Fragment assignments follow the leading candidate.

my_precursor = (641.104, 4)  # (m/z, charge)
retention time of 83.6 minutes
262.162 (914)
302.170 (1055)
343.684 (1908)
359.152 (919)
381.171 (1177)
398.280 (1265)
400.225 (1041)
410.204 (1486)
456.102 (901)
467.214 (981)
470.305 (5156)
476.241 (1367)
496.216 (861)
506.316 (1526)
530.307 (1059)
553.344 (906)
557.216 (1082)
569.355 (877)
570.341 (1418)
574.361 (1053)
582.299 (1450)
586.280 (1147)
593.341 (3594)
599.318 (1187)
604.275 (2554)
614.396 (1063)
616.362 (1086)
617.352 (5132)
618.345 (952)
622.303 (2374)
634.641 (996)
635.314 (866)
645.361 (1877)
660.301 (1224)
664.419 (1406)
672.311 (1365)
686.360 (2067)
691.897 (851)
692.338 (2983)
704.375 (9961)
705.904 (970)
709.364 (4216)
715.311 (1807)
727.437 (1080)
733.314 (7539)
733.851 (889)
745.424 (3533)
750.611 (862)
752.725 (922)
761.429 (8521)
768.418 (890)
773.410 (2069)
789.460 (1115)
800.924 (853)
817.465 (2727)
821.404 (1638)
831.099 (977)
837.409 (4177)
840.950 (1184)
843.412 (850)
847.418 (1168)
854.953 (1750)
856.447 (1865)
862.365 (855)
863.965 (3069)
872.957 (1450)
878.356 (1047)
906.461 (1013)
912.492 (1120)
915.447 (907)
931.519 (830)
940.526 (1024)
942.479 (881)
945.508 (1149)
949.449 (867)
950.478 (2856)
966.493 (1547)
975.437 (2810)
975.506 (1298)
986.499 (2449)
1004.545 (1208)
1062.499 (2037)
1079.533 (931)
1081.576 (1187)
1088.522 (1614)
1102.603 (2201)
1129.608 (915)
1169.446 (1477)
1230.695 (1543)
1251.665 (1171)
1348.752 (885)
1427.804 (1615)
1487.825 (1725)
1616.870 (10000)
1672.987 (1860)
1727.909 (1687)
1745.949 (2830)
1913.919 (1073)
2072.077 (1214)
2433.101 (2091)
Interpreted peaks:
y_4	506.316
y_5	593.341
y_7	761.429
y_10	1102.603
y_11	1230.695
y_14	1487.825
y_15	1616.870
y_16^2	872.957
b_4	470.305
b_5	617.352
b_6	704.375
b_7	817.465
b_8	945.508
y_9-NH3	986.499
y_13-H2O^2	691.897
y_16-NH3	1727.909
y_16-H2O^2	863.965
b_5-CH4SO	553.344
b_6-H2O	686.360
b_6-H2O^2	343.684
b_7-H2O^2	400.225
a_7	789.460
Top candidate: RLTVM[Oxidation]SLQESGLKVNQPASFAIR (prob. 99%)
Elemental formula: C111H189N33O34S | Theoretical neutral mass: 2560.3795 Da | Bonds covered: 11 of 22 | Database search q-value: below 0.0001 | Precursor neutral mass: 2560.387 Da | Residues the ladder does not order: R1-V4, S10-L12, V14-Q16, P17-A18, F20-R23

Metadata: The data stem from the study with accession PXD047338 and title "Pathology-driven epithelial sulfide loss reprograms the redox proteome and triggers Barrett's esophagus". Sample species: Homo sapiens. Conditions of this sample: material: esophageal biopsy. Proteins were cut into peptides with trypsin. The spectra were recorded on timsTOF Pro 2.